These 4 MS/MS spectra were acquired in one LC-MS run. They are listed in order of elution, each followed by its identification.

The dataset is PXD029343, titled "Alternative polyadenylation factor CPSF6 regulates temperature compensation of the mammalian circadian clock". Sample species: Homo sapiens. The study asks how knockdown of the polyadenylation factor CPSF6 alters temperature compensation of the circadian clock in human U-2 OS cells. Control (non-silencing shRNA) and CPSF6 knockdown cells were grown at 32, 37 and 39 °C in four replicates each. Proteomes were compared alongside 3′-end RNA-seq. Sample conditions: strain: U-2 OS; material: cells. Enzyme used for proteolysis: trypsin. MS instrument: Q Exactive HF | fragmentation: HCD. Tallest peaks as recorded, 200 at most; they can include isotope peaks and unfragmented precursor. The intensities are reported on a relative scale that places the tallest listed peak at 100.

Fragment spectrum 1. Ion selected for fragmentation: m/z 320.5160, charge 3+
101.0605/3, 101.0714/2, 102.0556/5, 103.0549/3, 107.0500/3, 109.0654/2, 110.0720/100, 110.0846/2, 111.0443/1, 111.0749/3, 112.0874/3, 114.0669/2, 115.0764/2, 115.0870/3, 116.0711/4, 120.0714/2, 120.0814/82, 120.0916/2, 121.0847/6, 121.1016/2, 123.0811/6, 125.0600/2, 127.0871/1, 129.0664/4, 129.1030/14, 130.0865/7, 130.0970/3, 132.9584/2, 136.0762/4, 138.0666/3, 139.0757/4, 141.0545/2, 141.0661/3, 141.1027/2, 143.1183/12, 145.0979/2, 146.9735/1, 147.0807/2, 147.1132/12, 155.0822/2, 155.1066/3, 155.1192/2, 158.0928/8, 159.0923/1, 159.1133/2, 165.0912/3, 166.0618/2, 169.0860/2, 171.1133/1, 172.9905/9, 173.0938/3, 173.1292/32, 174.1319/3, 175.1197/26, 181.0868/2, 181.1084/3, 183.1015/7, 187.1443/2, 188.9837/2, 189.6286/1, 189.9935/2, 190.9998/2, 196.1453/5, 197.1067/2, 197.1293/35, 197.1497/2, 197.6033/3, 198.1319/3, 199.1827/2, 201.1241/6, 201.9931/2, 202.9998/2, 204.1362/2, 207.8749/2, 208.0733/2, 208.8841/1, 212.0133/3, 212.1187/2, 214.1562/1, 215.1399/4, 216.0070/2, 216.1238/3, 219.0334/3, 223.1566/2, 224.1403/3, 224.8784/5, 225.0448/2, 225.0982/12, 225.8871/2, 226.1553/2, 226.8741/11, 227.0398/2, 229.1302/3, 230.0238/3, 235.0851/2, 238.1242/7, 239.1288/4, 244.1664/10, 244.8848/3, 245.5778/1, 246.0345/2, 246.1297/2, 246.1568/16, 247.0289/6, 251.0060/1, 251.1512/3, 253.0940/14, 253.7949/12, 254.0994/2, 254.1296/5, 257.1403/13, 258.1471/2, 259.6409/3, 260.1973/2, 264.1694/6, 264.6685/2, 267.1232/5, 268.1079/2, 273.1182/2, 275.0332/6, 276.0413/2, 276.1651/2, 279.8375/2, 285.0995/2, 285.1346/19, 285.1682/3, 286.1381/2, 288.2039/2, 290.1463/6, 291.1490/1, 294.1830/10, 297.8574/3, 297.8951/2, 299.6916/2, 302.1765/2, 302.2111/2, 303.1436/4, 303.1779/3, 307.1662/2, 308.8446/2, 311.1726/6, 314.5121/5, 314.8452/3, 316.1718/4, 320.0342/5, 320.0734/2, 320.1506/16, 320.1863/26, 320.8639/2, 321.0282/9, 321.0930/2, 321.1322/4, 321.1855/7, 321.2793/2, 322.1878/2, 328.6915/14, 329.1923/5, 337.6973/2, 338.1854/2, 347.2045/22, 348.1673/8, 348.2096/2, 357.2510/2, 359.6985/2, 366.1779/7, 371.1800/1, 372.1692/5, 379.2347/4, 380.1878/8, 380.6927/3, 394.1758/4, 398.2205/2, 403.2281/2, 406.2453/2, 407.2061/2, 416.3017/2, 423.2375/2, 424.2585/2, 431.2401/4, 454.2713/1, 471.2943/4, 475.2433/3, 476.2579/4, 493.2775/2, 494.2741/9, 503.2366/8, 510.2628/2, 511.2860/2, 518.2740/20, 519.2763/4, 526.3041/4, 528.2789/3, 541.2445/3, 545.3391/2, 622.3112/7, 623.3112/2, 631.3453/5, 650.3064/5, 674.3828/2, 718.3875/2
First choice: QLSISHFK
Posterior probability: 99%
Runners-up: none
Peak labels: 110.0720 Imm-H, 120.0814 Imm-F, 518.2740 y4, 129.1030 y1-H2O, 147.1132 y1, 294.1830 y2, 130.0865 y1-NH3, 311.1726 b3-H2O, 121.0847 Imm-F M+1, 372.1692 SHF internal, 314.5121 prec-H2O+++, 431.2401 y3, 519.2763 y4 M+1, 314.8452 prec-H2O+++ M+1, 224.1403 b2-H2O, 216.1238 y3++, 259.6409 y4++, 111.0749 Imm-H M+1, 338.1854 ISH internal, 101.0714 a1, 718.3875 y6, 359.6985 y6++, 511.2860 b5-H2O, 424.2585 b4-H2O, 214.1562 a2
Looks chimeric with: HDLHFHFTAR (4+), giving 175.1197 y1, 246.1568 y2, 253.0940 b2, 347.2045 y3, 366.1779 b3, 494.2741 y4, 503.2366 b4, 650.3064 b5

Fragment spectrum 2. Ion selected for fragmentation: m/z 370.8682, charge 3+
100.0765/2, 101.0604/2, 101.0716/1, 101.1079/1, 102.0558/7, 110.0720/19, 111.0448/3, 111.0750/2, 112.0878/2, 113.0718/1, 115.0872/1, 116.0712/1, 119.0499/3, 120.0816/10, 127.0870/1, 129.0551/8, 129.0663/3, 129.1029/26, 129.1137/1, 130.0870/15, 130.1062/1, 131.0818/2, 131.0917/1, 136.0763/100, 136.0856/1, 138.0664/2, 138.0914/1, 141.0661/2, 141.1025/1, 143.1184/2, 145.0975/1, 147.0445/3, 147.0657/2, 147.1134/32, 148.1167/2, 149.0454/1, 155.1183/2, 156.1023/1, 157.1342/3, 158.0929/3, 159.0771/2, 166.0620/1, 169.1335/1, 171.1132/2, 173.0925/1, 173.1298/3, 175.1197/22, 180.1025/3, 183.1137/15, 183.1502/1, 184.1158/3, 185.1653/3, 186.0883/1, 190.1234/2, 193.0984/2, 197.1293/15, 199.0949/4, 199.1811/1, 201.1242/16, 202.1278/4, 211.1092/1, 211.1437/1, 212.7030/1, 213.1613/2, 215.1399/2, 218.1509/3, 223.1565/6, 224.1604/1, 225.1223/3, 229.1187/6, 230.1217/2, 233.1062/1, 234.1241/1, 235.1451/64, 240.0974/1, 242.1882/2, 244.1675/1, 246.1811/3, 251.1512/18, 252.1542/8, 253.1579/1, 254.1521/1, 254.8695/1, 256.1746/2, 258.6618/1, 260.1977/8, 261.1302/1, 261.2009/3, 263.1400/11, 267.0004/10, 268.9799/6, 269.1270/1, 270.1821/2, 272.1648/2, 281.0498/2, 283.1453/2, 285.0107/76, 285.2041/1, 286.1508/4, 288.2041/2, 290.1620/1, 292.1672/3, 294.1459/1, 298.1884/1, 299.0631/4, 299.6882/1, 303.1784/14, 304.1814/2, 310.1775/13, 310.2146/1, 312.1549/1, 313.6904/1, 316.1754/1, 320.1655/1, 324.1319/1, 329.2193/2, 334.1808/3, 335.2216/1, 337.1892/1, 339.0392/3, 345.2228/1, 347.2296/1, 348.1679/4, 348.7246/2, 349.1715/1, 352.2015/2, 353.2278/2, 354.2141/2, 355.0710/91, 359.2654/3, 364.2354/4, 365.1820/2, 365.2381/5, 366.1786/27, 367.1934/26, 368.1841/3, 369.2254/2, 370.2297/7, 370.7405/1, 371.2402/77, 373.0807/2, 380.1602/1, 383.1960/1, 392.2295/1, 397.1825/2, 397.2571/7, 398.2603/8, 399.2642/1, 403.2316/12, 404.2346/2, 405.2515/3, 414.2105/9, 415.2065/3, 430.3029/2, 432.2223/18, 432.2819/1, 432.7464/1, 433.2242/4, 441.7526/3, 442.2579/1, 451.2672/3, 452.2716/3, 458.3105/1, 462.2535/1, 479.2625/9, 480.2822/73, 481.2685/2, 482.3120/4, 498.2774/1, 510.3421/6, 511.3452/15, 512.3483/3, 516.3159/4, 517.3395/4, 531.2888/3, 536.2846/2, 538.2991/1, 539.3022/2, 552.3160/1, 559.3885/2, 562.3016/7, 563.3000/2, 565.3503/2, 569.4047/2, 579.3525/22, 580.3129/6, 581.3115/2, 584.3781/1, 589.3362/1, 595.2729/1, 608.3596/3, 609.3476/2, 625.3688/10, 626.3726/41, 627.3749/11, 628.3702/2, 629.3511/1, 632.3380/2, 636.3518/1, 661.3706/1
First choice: DIHLTVEQR
Posterior probability: 99%
Runners-up: none
Peak labels: 366.1786 b3, 175.1197 y1, 110.0720 Imm-H, 432.2223 y3, 201.1242 a2, 303.1784 y2, 414.2105 y3-H2O, 479.2625 b4, 562.3016 b5-H2O, 102.0558 Imm-E, 229.1187 b2, 580.3129 b5, 433.2242 y3 M+1, 202.1278 a2 M+1, 286.1508 y2-NH3, 348.1679 b3-H2O, 531.2888 y4, 158.0929 y1-NH3, 451.2672 a4, 230.1217 b2 M+1, 563.3000 b5-H2O M+1, 304.1814 y2 M+1, 112.0878 Imm-R-NH3, 581.3115 b5 M+1, 632.3380 y5, 111.0750 Imm-H M+1, 661.3706 b6-H2O, 101.0716 Imm-Q, 211.1092 b2-H2O, 349.1715 b3-H2O M+1, 129.1137 Imm-R, 552.3160 a5

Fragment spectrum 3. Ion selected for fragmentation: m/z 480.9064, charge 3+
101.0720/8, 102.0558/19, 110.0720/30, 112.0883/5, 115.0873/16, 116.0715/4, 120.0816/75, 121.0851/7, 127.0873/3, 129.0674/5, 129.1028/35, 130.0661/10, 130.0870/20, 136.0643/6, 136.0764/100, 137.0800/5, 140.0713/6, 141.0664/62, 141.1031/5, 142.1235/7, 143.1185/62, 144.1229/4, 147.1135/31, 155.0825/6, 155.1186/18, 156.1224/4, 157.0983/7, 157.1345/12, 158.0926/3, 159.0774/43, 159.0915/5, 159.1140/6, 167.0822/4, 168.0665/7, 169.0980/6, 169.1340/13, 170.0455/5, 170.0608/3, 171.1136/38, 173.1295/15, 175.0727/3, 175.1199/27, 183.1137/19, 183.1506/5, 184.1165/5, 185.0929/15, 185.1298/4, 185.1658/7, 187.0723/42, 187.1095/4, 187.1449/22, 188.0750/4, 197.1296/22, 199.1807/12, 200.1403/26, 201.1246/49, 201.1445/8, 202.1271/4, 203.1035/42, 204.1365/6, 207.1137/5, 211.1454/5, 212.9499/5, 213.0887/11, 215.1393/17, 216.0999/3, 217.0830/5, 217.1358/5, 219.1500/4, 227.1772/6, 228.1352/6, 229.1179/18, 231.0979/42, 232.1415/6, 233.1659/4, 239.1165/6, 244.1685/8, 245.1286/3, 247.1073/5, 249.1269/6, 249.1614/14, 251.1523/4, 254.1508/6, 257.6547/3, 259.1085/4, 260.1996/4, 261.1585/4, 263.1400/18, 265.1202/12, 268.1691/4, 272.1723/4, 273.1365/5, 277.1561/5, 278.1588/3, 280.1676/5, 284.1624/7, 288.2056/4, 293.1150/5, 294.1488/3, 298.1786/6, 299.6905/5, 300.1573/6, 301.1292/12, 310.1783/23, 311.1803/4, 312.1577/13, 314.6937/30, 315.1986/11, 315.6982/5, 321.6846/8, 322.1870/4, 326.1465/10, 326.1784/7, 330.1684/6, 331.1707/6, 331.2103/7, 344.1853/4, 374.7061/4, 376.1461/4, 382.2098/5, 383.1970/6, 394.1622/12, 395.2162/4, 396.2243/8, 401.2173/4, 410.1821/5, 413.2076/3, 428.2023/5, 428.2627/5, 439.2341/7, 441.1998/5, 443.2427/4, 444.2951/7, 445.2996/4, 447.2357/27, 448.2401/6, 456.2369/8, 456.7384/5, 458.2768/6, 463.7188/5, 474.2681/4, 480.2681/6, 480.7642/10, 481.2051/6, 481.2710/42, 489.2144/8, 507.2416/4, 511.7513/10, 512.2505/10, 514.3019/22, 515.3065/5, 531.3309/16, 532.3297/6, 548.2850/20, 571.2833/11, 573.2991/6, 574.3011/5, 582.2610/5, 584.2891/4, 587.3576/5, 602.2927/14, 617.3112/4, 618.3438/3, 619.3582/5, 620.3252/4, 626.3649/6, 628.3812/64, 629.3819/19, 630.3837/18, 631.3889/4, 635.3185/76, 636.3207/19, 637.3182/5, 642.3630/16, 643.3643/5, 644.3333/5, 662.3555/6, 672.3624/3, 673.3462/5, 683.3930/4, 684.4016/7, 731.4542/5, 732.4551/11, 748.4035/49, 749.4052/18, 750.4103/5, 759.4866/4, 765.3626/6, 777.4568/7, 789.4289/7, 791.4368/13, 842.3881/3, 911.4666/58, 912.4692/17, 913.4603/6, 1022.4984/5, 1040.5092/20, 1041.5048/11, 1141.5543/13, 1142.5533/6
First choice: ADLTEYLSTHYK
Posterior probability: 99%
Runners-up: none
Peak labels: 136.0764 Imm-Y, 635.3185 y5, 911.4666 y7, 748.4035 y6, 159.0774 a2, 187.0723 b2, 129.1028 y1-H2O, 147.1135 y1, 110.0720 Imm-H, 447.2357 y3, 310.1783 y2, 130.0870 y1-NH3, 1040.5092 y8, 548.2850 y4, 636.3207 y5 M+1, 102.0558 Imm-E, 749.4052 y6 M+1, 912.4692 y7 M+1, 1141.5543 y9, 312.1577 DLT-H2O internal, 394.1622 TEY internal, 1041.5048 y8 M+1, 571.2833 y9++, 511.7513 y8-H2O++, 326.1465 STH internal, 512.2505 y8-H2O++ M+1, 456.2369 y7++, 489.2144 STHY internal, 439.2341 LSTH internal, 1142.5533 y9 M+1, 300.1573 b3, 448.2401 y3 M+1, 383.1970 b4-H2O, 330.1684 DLT internal, 137.0800 Imm-Y M+1, 456.7384 y7++ M+1, 637.3182 y5 M+2, 750.4103 y6 M+2, 1022.4984 y8-H2O, 188.0750 b2 M+1, 344.1853 LTE internal, 311.1803 y2 M+1, 374.7061 y6++, 617.3112 y5-H2O

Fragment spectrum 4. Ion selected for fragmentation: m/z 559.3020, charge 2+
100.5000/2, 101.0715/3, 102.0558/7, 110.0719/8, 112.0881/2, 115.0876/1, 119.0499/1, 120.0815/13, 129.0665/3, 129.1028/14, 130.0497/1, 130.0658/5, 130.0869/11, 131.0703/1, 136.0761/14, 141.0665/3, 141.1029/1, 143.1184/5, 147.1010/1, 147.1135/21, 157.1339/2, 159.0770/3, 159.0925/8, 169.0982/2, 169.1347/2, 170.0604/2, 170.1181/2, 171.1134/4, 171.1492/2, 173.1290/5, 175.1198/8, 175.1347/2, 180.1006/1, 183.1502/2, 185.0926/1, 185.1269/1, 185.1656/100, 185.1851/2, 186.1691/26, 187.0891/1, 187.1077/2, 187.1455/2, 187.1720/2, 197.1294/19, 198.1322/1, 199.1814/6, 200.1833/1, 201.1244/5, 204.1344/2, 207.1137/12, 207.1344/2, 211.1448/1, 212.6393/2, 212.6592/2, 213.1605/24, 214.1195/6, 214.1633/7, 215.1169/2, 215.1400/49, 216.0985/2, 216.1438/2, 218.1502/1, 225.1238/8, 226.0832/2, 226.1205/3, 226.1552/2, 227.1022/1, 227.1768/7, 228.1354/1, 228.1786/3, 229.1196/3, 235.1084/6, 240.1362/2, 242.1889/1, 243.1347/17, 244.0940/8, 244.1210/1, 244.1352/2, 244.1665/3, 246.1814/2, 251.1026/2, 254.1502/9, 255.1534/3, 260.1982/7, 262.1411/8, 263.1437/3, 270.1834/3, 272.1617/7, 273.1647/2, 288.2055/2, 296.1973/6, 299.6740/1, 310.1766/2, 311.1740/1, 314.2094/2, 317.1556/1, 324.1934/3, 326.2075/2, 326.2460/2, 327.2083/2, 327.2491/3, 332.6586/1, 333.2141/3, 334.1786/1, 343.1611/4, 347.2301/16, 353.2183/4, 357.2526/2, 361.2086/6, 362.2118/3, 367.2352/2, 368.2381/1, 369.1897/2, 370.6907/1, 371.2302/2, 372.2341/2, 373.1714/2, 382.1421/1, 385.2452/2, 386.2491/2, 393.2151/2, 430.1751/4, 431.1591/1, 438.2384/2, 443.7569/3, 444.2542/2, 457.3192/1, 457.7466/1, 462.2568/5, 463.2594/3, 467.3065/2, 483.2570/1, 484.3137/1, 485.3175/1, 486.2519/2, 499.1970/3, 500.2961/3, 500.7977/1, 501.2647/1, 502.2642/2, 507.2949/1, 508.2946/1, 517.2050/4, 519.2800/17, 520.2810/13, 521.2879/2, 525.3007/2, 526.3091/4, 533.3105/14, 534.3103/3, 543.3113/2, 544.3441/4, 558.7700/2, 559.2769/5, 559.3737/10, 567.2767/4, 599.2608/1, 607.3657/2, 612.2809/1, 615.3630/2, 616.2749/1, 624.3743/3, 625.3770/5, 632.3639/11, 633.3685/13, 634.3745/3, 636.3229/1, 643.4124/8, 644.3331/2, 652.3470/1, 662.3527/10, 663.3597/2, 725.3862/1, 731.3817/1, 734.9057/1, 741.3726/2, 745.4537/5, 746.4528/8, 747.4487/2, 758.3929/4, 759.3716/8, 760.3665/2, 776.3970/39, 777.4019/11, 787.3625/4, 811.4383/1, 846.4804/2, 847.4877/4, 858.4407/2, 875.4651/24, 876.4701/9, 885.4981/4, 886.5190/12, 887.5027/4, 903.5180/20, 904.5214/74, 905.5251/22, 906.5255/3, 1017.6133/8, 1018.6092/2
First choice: ELVNEWSLK
Posterior probability: 99%
Runners-up: none
Peak labels: 215.1400 a2, 776.3970 y6, 875.4651 y7, 147.1135 y1, 243.1347 b2, 347.2301 y3, 533.3105 y4, 129.1028 y1-H2O, 777.4019 y6 M+1, 130.0869 y1-NH3, 662.3527 y5, 876.4701 y7 M+1, 759.3716 y6-NH3, 159.0925 Imm-W, 225.1238 b2-H2O, 102.0558 a1, 260.1982 y2, 430.1751 NEW internal, 567.2767 b5-H2O, 343.1611 VNE internal, 517.2050 NEWS internal, 758.3929 y6-H2O, 534.3103 y4 M+1, 324.1934 b3-H2O, 438.2384 y7++, 216.1438 a2 M+1, 858.4407 y7-NH3, 663.3597 y5 M+1, 314.2094 a3, 244.1352 b2 M+1, 242.1889 y2-H2O
Looks chimeric with: VIGTLLGTVDK (2+), giving 213.1605 b2, 262.1411 y2, 270.1834 b3, 361.2086 y3, 371.2302 b4, 462.2568 y4, 484.3137 b5, 519.2800 y5, 632.3639 y6, 745.4537 y7, 903.5180 y9